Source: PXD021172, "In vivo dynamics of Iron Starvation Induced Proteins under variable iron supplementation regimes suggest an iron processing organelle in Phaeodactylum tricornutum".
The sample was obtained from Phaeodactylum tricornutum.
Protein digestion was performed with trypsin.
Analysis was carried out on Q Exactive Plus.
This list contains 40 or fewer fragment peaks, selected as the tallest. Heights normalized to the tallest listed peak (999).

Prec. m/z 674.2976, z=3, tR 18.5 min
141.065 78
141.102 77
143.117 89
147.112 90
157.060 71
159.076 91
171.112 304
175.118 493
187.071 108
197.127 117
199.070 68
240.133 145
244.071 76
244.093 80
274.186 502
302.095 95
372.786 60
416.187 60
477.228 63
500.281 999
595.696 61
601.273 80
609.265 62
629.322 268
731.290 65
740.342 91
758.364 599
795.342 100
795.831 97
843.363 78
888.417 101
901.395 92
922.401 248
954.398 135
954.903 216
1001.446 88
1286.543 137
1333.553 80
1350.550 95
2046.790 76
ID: IGEDQKSDM(ox)NEEEPEVR
Estimated confidence: 99%
Modified residues: oxidation on M9
Elemental formula: C80H129N23O36S
From protein: S5 DRBM domain-containing protein (PHATRDRAFT_42848, B7FPS3)
Species: Phaeodactylum tricornutum
Neutral mass: 2019.871 Da
Residues the ladder does not order: E3-K6, D8-M9, N10-E12, P14-E15
Peaks accounted for:
m/z 175.118: y(1)
m/z 274.186: y(2)
m/z 500.281: y(4)
m/z 629.322: y(5)
m/z 1001.446: y(8)
m/z 1350.550: y(11)
m/z 954.398: y(16)(2+)
m/z 171.112: b(2)
m/z 758.364: b(7)
m/z 1286.543: y(11)-64
m/z 795.342: y(13)-17(2+)
m/z 922.401: y(16)-64(2+)
m/z 143.117: a(2)
m/z 159.076: GE-28 internal
m/z 187.071: GE internal
m/z 244.093: DQ internal
m/z 302.095: GED internal
m/z 954.903: y(16)(2+)+i